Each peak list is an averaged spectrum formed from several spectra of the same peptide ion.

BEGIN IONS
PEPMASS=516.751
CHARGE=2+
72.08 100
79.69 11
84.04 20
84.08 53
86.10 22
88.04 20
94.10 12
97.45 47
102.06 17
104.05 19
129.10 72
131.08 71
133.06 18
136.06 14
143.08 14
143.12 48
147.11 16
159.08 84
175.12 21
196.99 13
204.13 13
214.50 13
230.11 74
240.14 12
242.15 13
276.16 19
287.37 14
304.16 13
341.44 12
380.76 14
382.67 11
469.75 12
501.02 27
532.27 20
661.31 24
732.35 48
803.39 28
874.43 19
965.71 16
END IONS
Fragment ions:
imm V: 72.08
imm E-H2O: 84.04
imm E: 102.06
a2: 131.08
int(AA): 143.08
b2: 159.08
y1: 175.12
b3: 230.11
y2: 304.16
y4: 532.27
y5: 661.31
y6: 732.35
y7: 803.39
y8: 874.43
Possible identities:
* SAAAAEVEER [99%]
Mods: none
Elemental formula: C41H69N13O18
Share of listed intensity explained: 51%
Cleavages seen: 7 of 9
Source protein: DNA-binding protein H-NS (hns, P0ACF8)
Taxon: Escherichia coli
Stretches of unproven order: S1-A2, V7-E8

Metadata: The sample is from Escherichia coli. The fragments were produced by HCD.